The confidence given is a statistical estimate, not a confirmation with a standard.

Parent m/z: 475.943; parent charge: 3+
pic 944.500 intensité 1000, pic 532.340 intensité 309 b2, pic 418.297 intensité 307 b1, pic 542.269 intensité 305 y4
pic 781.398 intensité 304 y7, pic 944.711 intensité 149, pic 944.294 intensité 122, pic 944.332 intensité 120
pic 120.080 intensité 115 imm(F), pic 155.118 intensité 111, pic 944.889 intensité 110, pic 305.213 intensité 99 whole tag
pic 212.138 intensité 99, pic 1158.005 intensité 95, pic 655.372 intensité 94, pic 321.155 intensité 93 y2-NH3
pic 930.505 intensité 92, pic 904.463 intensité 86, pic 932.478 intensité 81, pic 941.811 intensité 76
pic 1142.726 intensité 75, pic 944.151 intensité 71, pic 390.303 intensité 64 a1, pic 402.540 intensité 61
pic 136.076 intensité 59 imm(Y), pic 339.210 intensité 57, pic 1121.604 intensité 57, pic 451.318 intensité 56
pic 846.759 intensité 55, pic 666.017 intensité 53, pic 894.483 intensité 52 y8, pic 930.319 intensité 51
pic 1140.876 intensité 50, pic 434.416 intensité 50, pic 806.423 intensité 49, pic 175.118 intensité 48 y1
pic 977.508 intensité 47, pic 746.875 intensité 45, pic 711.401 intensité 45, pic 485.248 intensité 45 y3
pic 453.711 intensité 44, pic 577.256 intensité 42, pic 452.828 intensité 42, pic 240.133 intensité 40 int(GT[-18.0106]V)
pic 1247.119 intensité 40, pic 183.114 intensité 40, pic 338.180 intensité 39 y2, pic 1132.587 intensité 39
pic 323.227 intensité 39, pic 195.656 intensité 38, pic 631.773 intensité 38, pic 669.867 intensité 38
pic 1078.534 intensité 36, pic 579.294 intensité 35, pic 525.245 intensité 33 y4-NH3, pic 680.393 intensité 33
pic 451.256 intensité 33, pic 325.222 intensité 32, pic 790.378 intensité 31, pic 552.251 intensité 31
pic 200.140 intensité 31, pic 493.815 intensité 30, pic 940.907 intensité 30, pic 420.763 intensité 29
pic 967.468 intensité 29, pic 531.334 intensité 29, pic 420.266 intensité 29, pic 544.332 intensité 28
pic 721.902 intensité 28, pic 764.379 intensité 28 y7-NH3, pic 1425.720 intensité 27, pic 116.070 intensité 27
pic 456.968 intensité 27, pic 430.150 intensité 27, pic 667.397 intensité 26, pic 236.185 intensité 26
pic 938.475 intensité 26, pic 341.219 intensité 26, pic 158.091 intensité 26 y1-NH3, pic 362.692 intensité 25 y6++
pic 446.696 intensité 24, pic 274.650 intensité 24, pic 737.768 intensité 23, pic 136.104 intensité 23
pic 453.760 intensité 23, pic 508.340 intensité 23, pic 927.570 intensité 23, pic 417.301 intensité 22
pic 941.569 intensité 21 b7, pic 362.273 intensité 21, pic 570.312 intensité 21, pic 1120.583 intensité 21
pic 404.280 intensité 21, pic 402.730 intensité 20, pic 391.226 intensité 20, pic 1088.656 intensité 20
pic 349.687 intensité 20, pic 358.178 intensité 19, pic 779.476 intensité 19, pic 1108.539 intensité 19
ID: [+304.2071]-LNLGT[-18.0106]VGFYR
Estimated confidence: probable
Modifications: a TMTpro tag on the N-terminus and dehydration on T5 | Formula: C61[13C]7H105N15[15N]2O16 | Theoretical neutral mass: 1424.8101 Da | Explained intensity: 31% | Backbone bonds with an ion: 8 of 9 | Organism: Homo sapiens | Neutral mass: 1424.807 Da | Stretches of unproven order: T5-V6

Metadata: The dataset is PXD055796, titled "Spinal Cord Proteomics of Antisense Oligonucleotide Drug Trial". The sample was obtained from Homo sapiens. Sample details: run type: fraction series; material: spinal cord tissue; extract: high-pH reversed-phase peptide fraction; fraction: 28. enzyme=trypsin. Precursors were fragmented using HCD; instrument: Orbitrap Astral.